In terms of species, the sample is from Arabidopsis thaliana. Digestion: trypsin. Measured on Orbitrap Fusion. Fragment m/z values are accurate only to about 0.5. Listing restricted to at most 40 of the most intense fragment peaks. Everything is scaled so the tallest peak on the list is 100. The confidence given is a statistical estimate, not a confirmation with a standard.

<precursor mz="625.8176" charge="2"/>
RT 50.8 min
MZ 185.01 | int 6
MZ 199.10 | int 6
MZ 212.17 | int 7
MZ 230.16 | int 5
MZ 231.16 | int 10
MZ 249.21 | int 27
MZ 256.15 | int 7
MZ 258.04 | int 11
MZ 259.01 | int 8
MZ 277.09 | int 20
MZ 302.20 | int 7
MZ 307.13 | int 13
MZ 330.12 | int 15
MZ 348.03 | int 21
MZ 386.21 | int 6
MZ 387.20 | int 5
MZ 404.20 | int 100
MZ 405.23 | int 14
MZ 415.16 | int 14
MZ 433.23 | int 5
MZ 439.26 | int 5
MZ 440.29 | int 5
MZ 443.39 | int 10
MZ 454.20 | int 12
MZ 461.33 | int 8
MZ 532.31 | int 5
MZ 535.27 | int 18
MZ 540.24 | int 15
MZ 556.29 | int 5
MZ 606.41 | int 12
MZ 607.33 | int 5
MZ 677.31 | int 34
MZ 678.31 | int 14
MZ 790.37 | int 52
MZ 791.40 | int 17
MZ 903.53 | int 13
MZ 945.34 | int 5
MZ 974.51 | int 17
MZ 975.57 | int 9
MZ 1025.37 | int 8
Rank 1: EFAILAAMPC(cam)K (confidence 0.99)
Mods: carbamidomethylation on C10; Elemental formula: C56H91N13O15S2; Precursor mass error: +0.6 ppm; Matched intensity: 74%; Observed mass: 1249.621 Da
Ion assignments: 249.21 is a2 | 277.09 is b2 | 307.13 is y2 | 330.12 is b3-H2O | 348.03 is b3 | 386.21 is y3-H2O | 404.20 is y3 | 405.23 is y3 13C | 433.23 is a4 | 461.33 is b4 | 535.27 is y4 | 556.29 is b5-H2O | 606.41 is y5 | 607.33 is y5 13C | 677.31 is y6 | 678.31 is y6 13C | 790.37 is y7 | 791.40 is y7 13C | 903.53 is y8 | 974.51 is y9 | 975.57 is y9 13C